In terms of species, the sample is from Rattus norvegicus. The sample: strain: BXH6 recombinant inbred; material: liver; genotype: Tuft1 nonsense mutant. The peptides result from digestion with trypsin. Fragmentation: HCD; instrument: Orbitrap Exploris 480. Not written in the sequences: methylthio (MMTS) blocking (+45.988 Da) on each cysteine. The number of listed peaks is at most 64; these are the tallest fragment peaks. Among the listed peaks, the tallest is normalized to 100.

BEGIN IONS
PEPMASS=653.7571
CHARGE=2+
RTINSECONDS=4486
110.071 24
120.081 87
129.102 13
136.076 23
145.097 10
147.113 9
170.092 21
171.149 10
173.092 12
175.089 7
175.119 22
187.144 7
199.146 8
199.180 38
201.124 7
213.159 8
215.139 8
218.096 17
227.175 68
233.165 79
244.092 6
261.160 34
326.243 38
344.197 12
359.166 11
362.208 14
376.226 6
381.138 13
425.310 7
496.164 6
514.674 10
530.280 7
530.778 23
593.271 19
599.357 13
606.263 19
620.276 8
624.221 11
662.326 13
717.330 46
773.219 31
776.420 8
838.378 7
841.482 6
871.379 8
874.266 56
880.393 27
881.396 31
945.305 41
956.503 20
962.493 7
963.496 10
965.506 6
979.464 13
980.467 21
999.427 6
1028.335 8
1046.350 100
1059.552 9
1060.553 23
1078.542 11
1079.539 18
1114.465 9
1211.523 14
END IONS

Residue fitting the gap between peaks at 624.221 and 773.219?
Gap of 148.998 observed, consistent with residue mass 148.997 for cysteine (C) with methylthio (MMTS) blocking.

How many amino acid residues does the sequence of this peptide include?
The peptide is 11 residues long.

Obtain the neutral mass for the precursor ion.
First m/z − 1.00728, then × 2: 1305.500 Da.

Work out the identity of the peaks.
  120.08 immonium F
  145.10 int(TA-CO)
  173.09 int(TA)
  175.12 y1
  187.14 int(LT-CO)
  215.14 int(LT)
  233.17 a2
  244.09 int(QD)
  261.16 b2
  344.20 b3-H2O
  362.21 b3
  381.14 y3
  496.16 y4
  514.67 y9-H2O++
  624.22 y5
  773.22 y6
  874.27 y7
  945.31 y8
  1028.34 y9-H2O
  1046.35 y9

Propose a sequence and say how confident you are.
1. FLTATCQDCGR [0.99]